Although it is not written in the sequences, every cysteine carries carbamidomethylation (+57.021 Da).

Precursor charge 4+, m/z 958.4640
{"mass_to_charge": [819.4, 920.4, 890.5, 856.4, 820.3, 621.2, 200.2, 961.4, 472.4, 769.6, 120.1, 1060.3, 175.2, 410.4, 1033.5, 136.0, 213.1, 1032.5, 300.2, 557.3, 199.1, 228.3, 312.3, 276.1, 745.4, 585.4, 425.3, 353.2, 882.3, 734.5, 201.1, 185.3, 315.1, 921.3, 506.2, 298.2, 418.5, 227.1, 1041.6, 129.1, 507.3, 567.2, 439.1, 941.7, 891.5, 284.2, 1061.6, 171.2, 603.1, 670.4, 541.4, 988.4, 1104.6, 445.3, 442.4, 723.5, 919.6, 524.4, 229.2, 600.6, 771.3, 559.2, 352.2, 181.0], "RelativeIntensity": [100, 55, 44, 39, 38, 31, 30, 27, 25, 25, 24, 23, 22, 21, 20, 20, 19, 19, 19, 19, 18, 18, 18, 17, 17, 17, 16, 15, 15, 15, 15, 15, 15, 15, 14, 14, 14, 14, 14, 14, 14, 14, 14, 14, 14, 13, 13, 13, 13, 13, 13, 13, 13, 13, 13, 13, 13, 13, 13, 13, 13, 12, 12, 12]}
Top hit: unknown
Precursor neutral mass: 3829.827 Da

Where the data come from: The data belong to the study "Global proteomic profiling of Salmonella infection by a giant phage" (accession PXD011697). The sample: organism: Salmonella enterica serovar Typhimurium; material: cells; medium: M9CA medium with glucose. The digestion used trypsin. Mass spectrometer used: Orbitrap Fusion Lumos. MS2 resolution: low (0.5 m/z tolerance).